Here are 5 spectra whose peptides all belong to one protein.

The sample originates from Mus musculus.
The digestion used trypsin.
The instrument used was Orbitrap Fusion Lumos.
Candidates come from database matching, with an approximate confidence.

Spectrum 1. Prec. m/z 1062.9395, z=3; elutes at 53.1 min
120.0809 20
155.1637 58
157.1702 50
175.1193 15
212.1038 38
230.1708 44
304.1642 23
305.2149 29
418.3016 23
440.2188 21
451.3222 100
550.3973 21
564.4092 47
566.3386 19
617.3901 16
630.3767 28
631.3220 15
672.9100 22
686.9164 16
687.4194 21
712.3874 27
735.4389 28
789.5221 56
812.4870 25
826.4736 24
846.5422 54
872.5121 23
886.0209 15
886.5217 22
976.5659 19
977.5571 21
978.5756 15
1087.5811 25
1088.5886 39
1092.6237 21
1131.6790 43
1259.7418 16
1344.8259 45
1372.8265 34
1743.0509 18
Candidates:
1. [+304.2071]-LTVLREDQLPPGFPNIDMGPQLK[+304.2071] (prob. 99%)
Peaks accounted for:
immonium F: 120.0809
int PN: 212.1038
tag ion: 305.2149
b1: 418.3016
int PNID: 440.2188
y1: 451.3222
y2: 564.4092
b7(2+): 566.3386
b8(2+): 630.3767
b9(2+): 686.9164
b9(2+) iso1: 687.4194
b10(2+): 735.4389
y4: 789.5221
b12(2+): 812.4870
y5: 846.5422
b13(2+): 886.0209
b13(2+) iso1: 886.5217
y7: 1092.6237
b7: 1131.6790
b8: 1259.7418
a9: 1344.8259
b9: 1372.8265

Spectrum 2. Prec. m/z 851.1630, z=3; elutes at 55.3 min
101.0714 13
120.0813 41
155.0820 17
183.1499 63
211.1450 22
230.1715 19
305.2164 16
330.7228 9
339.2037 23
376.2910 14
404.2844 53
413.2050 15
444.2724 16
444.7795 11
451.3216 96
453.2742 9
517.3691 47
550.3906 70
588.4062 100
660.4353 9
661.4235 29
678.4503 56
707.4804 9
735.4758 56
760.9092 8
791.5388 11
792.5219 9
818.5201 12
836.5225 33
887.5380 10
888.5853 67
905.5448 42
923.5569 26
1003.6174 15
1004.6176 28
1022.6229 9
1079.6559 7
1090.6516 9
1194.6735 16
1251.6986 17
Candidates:
1. [+304.2071]-VLAFTSVGDGPLSDPIQVK[+304.2071] (prob. 99%)
Peaks accounted for:
immonium Q: 101.0714
immonium F: 120.0813
int GP: 155.0820
int PL-CO: 183.1499
int PL: 211.1450
tag ion: 305.2164
int PIQ: 339.2037
a1: 376.2910
b1: 404.2844
int PLSD: 413.2050
y1: 451.3216
b2: 517.3691
y2: 550.3906
b3: 588.4062
y3-H2O: 660.4353
y3-NH3: 661.4235
y3: 678.4503
a4: 707.4804
b4: 735.4758
y4: 791.5388
b5-H2O: 818.5201
b5: 836.5225
y5: 888.5853
b6-H2O: 905.5448
b6: 923.5569
y6: 1003.6174
b7-H2O: 1004.6176
b7: 1022.6229
b8: 1079.6559
y7: 1090.6516
b9: 1194.6735
b10: 1251.6986

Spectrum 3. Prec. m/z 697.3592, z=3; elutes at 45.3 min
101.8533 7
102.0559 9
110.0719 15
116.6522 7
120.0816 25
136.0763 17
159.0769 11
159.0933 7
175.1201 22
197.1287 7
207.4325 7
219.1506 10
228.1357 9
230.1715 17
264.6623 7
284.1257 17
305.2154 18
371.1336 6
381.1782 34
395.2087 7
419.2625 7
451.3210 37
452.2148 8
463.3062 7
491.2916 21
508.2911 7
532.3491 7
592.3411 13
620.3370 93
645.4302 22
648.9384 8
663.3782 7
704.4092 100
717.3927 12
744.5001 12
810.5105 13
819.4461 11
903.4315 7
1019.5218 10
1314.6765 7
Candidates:
1. [+304.2071]-WEPPADAAEDPVLGYR (prob. 99%)
Peaks accounted for:
immonium E: 102.0559
immonium Y: 136.0763
immonium W: 159.0933
y1: 175.1201
int PV: 197.1287
int PAD: 284.1257
tag ion: 305.2154
int PPAD: 381.1782
y3: 395.2087
int PPADA: 452.2148
a1: 463.3062
b1: 491.2916
y4: 508.2911
a2: 592.3411
b2: 620.3370
y6: 704.4092
b3: 717.3927
y7: 819.4461
y9: 1019.5218

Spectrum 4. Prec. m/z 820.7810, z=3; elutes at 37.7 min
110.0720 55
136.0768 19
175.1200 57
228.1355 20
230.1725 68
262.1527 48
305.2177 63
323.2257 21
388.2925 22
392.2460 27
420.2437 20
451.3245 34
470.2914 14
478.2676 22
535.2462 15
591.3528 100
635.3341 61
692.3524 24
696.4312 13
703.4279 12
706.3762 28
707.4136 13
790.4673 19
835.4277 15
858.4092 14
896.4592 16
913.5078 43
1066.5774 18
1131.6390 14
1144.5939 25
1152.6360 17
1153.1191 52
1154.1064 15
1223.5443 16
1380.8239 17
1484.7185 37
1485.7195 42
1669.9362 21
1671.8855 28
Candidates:
1. [+304.2071]-SQDGPYQIK[+304.2071]EDITTTR (prob. 99%)
Peaks accounted for:
immonium Y: 136.0768
y1: 175.1200
tag ion: 305.2177
b1: 392.2460
y4: 478.2676
y5: 591.3528
b3: 635.3341
b4: 692.3524
y6: 706.3762
int IK[+304.2071]ED: 790.4673
y7: 835.4277
y13(2+): 913.5078
y9: 1380.8239

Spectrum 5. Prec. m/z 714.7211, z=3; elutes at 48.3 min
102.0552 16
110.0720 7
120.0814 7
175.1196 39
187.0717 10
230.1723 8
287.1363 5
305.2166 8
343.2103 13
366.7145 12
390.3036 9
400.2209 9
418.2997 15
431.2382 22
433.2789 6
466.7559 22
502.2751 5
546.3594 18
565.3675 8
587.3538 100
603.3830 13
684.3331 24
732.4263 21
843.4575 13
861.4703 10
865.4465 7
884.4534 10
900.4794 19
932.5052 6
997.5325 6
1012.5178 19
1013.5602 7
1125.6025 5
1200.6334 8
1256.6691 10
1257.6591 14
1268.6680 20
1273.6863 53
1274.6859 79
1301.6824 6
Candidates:
1. [+304.2071]-AGLGEEAAAALSIPEDAPR (prob. 99%)
Peaks accounted for:
immonium E: 102.0552
y1: 175.1196
tag ion: 305.2166
y3: 343.2103
b2: 433.2789
b3: 546.3594
b4: 603.3830
y6: 684.3331
b5: 732.4263
b6-H2O: 843.4575
b6: 861.4703
y8: 884.4534
b7: 932.5052
y9: 997.5325
Probably mixed in: [+304.2071]-IFYDGILER, 2+, precursor 715.41. Ions: b2 565.3675, y5 587.3538, y7 865.4465, b5 900.4794, y8 1012.5178

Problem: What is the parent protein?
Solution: Receptor-type tyrosine-protein phosphatase S (Ptprs, B0V2N1).